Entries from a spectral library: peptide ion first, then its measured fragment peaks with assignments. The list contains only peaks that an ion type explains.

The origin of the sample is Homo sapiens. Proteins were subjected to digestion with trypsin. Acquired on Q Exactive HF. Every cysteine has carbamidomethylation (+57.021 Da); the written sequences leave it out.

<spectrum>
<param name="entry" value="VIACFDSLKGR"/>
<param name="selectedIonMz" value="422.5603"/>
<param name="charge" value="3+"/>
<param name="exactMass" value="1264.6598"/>
<mz_array>1053.510 822.445 675.378 560.352 527.262 491.744 473.318 411.726 360.234 338.192 280.679 232.141 213.160 185.165 175.119 133.043 120.081</mz_array>
<intensity_array>5 84 64 58 31 45 6 20 21 5 7 20 17 100 15 14 31</intensity_array>
<ann>"y9" "y7" "y6" "y5" "y9++" "y8++" "y4" "y7++" "y3" "y6++" "y5++" "y2" "b2" "a2" "y1" "imm. C(cam)" "imm. F"</ann>
</spectrum>
Chance of being right: 99%

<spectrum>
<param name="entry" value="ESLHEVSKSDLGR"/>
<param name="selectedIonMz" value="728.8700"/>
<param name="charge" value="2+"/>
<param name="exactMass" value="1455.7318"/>
<mz_array>990.519 861.474 762.413 719.865 596.273 578.253 564.295 467.227 439.230 345.224 175.119 110.072</mz_array>
<intensity_array>75 73 69 81 27 23 100 33 23 79 24 43</intensity_array>
<ann>"y9" "y8" "y7" "precursor-H2O++" "b5" "b5-H2O" "y10++" "b4" "a4" "y3" "y1" "imm. H"</ann>
</spectrum>
Chance of being right: 99%

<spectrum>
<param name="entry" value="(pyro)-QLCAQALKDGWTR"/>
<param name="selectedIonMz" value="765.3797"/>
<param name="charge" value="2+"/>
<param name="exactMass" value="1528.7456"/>
<mz_array>1145.598 1074.562 946.516 875.474 762.389 655.289 634.289 584.249 519.270 456.190 385.154 175.120 133.043</mz_array>
<intensity_array>14 20 71 65 64 41 22 36 73 39 100 38 41</intensity_array>
<ann>"y10" "y9" "y8" "y7" "y6" "b6" "y5" "b5" "y4" "b4" "b3" "y1" "imm. C(cam)"</ann>
</spectrum>
Chance of being right: 99%

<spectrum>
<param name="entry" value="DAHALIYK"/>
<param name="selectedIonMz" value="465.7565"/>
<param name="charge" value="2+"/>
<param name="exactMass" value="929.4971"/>
<mz_array>744.439 621.332 607.386 536.349 508.251 480.260 456.751 435.273 395.167 372.724 324.129 322.188 310.176 306.120 298.212 292.167 159.076 147.113 136.076 130.086 129.102 110.072</mz_array>
<intensity_array>5 15 13 5 44 12 4 11 46 28 24 12 30 4 6 5 15 49 52 43 100 63</intensity_array>
<ann>"y6" "b6" "y5" "y4" "b5" "a5" "precursor-H2O++" "HALI internal" "b4" "y6++" "b3" "HAL internal" "y2" "b3-H2O" "ALI internal" "y2-H2O" "a2" "y1" "imm. Y" "y1-NH3" "y1-H2O" "imm. H"</ann>
</spectrum>
Chance of being right: 99%